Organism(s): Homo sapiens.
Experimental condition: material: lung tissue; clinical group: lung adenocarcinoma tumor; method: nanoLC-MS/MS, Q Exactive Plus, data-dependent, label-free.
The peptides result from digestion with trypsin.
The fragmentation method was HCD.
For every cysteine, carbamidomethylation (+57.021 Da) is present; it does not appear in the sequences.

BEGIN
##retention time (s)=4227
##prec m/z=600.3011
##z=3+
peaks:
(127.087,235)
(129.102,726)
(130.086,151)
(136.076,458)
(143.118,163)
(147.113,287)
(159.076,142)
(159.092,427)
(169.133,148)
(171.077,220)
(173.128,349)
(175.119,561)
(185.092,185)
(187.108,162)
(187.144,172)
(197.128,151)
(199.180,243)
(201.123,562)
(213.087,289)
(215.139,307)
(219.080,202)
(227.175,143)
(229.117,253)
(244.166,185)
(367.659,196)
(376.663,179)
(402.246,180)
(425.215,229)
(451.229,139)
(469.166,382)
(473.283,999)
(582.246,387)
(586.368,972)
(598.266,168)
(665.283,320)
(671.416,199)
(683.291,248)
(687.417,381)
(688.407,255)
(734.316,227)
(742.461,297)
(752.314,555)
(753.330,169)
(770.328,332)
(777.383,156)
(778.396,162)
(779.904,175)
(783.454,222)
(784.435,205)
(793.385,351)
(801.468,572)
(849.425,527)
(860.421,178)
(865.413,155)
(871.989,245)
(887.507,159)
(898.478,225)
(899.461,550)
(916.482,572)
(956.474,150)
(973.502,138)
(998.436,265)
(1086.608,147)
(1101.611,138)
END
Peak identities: int(SL-CO) at 173.128, y1 at 175.119, int(LT-CO) at 187.144, int(LT-H2O) at 197.128, int(SL) at 201.123, int(LT) at 215.139, int(DL) at 229.117, b7-H2O++ at 376.663, y3 at 402.246, b4 at 469.166, y4 at 473.283, b5 at 582.246, y5 at 586.368, b11-H2O++ at 598.266, b6-H2O at 665.283, b6 at 683.291, y6 at 687.417, b7-H2O at 752.314, b7 at 770.328, y7-H2O at 783.454, y7-NH3 at 784.435, y7 at 801.468, b8-H2O at 865.413, y8-H2O at 898.478, y8-NH3 at 899.461, y8 at 916.482, b9 at 998.436
Hits:
#1 HTDDLTSLN[Deamidated]NTLANIR | 0.98
Elemental formula: C74H123N23O29
Precursor error: -2.4 ppm
Intensity explained: 54%